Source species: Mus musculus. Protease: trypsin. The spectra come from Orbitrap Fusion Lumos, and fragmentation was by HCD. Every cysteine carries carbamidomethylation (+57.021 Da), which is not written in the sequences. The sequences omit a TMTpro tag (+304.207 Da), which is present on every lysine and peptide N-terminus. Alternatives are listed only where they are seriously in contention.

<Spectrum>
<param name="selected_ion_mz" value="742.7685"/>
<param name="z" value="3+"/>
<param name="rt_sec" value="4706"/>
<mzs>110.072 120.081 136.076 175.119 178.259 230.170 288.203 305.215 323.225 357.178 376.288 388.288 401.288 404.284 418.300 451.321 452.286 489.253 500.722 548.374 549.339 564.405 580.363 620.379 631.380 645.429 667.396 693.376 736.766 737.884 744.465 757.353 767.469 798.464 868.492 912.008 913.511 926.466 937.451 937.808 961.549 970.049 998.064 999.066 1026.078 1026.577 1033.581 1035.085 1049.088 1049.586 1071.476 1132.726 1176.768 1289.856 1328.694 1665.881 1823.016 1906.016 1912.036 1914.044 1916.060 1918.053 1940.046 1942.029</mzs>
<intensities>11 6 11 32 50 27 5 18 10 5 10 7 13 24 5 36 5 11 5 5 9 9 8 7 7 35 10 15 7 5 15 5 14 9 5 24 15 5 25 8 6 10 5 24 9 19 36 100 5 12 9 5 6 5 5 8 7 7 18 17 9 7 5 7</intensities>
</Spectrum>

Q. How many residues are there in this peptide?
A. Number of residues: 14.

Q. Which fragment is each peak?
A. 175.119 y1+ +R, 288.203 y2+ +L, 401.288 y3+ +L, 631.380 y5+ +TE, 744.465 y6+ +L, 1176.768 y7+ +K, 1289.856 y8+ +L, 645.429 y8++, 767.469 y10++ +ED, 868.492 y12++ +SD, 1823.016 y13+ +S, 912.008 y13++, 404.284 b1+ +V, 693.376 b4+ +SSD, 937.451 b6+ +ED, 798.464 b9++ +LKL, 913.511 b11++ +TE, 970.049 b12++ +L, 376.288 a1+, 736.766 precursor-H2O+++, 305.215 tag ion

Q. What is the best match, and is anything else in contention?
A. VSSDEDLKLTELLR - 99%